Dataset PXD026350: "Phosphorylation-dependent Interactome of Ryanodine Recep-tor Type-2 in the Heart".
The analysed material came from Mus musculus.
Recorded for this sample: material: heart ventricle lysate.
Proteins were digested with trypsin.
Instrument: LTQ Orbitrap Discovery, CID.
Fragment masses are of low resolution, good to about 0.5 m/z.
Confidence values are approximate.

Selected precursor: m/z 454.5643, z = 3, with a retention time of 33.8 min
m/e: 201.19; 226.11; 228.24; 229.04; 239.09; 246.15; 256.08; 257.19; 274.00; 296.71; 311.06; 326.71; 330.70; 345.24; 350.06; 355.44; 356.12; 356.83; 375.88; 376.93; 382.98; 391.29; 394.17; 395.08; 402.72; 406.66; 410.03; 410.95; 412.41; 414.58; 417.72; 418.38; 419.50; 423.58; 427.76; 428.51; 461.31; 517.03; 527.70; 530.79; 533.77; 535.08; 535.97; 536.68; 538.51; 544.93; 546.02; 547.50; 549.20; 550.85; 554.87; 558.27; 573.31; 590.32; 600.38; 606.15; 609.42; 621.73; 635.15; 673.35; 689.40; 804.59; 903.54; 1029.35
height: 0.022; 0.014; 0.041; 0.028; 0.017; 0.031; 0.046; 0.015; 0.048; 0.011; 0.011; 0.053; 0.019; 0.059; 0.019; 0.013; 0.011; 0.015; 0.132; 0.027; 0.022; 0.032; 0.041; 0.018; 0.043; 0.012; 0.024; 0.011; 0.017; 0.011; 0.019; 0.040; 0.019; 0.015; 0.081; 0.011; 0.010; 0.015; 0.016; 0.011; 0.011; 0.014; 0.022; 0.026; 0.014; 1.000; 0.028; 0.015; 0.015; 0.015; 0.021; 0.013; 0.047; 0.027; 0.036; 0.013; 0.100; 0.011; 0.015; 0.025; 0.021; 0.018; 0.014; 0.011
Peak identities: 590.32 = y4 | 689.40 = y5 | 345.24 = y5++ | 402.72 = y6++ | 544.93 = y9++ | 609.42 = y10++ | 274.00 = b2 | 673.35 = b6 | 573.31 = y4-NH3 | 256.08 = b2-H2O | 246.15 = a2
Candidates:
* [+57.0215]-SEGQVDVEKWK - favoured
Measured neutral mass: 1360.671 Da